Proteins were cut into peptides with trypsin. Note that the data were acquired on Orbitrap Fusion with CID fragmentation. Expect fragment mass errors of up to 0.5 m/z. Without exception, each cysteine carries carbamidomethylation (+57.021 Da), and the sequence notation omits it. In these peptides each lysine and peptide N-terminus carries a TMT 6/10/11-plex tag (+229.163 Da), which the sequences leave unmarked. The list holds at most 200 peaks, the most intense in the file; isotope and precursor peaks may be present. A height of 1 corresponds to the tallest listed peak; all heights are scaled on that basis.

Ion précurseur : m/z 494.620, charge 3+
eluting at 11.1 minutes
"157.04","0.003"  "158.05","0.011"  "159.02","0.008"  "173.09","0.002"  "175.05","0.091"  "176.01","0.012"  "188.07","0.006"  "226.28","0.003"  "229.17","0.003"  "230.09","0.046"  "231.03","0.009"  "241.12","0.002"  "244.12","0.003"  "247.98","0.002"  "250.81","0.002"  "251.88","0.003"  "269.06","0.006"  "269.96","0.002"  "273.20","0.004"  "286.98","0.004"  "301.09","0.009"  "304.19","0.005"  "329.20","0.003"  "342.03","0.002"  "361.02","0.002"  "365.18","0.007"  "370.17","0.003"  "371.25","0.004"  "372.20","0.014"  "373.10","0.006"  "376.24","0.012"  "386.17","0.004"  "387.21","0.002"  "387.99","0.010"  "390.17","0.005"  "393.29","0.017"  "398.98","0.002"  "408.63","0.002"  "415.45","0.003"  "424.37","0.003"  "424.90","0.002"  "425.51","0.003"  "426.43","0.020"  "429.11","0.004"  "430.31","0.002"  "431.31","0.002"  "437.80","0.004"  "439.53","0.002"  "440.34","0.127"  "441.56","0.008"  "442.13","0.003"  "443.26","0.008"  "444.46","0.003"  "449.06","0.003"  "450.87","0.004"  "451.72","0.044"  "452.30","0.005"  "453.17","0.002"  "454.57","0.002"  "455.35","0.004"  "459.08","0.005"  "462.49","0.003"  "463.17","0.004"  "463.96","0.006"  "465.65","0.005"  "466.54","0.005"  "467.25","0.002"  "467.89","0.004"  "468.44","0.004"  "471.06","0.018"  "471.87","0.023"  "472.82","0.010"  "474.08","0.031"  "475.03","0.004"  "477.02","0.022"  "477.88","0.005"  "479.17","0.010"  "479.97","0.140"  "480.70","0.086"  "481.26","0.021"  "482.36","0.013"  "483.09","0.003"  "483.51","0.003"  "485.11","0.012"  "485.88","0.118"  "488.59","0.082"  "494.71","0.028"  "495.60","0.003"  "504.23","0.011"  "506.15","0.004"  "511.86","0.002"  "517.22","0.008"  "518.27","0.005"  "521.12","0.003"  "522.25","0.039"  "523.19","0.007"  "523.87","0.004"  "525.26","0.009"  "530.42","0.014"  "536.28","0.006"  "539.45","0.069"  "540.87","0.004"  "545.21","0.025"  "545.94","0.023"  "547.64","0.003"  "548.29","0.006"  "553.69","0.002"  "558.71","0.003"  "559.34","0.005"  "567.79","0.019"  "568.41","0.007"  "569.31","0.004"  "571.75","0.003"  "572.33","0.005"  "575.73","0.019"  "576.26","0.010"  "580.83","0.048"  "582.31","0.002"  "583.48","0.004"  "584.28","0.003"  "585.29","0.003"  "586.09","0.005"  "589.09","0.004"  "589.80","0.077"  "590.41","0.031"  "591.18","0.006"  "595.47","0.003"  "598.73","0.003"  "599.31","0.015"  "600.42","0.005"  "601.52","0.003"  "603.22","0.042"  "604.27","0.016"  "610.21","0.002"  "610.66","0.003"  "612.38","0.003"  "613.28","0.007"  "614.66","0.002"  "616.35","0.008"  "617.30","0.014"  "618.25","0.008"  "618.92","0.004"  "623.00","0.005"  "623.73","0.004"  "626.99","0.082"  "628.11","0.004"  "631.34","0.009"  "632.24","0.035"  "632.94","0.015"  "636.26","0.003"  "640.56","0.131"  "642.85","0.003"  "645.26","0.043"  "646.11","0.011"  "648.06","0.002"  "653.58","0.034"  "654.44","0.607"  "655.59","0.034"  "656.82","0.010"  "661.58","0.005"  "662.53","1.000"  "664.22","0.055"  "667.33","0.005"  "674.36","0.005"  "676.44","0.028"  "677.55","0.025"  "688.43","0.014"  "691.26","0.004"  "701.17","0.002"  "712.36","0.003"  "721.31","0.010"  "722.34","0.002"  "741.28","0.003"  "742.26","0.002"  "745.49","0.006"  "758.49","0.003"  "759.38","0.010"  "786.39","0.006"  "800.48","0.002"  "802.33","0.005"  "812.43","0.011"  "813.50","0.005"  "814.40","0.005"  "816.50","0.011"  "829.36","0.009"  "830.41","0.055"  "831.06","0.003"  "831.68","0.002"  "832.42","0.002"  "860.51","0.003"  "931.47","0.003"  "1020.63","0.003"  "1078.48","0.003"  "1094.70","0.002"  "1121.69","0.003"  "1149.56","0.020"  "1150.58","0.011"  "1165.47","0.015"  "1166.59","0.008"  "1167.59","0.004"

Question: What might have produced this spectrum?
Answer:
- YEKPTTER, probability 99%

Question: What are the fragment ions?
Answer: {"175.05": "y(1)", "440.34": "b(3)^2+", "471.87": "y(6)-H2O^2+", "479.97": "b(4)-H2O^2+", "480.70": "y(6)^2+", "522.25": "b(2)", "523.19": "b(2) iso1", "539.45": "b(5)^2+", "545.21": "y(7)^2+", "580.83": "b(6)-H2O^2+", "589.80": "b(6)^2+", "603.22": "y(5)", "604.27": "y(5) iso1", "645.26": "b(7)-H2O^2+", "654.44": "b(7)^2+"}